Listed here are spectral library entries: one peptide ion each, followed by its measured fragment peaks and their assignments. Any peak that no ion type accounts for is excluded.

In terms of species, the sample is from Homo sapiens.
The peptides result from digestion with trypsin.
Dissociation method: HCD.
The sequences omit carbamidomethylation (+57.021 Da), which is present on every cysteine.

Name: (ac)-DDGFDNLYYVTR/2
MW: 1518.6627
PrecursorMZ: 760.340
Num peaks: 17
120.081 376 imm(F)
136.076 189 imm(Y)
158.045 120 b1
173.055 93 DG internal
175.119 519 y1
255.060 123 b2-H2O
259.137 71 y2-NH3
273.071 539 b2
276.166 525 y2
312.079 160 b3-H2O
330.093 747 b3
375.234 442 y3
538.297 852 y4
701.360 999 y5
814.437 107 y6
819.314 102 b7
1043.511 348 y8
Conf.: 99%

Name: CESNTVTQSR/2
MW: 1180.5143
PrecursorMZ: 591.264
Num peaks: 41
133.043 225 a1
158.092 36 y1-NH3
175.119 164 y1
198.087 19 NT-H2O internal
199.071 143 ES-H2O internal
202.082 30 SN internal
216.097 26 NT internal
217.081 14 ES internal
230.113 29 TQ internal
245.124 30 y2-NH3
262.085 637 a2
262.151 106 y2
272.069 35 b2-H2O
285.118 46 SNT-H2O internal
290.080 344 b2
303.129 45 SNT internal
337.184 16 y6-H2O²⁺
359.102 55 b3-H2O
373.186 44 y3-NH3
377.112 146 b3
390.210 90 y3
394.208 15 y7-H2O²⁺
394.698 16 y7-NH3²⁺
473.247 25 y4-H2O
474.132 18 b4-NH3
474.232 50 y4-NH3
491.157 18 b4
491.256 554 y4
574.197 16 b5-H2O
575.177 17 b5-NH3
582.258 45 p-H2O²⁺
673.362 52 y6-H2O
691.373 374 y6
787.411 33 y7-H2O
788.387 83 y7-NH3
805.416 309 y7
874.438 95 y8-H2O
875.422 177 y8-NH3
892.447 999 y8
1003.479 46 y9-H2O
1021.488 131 y9
Conf.: 99%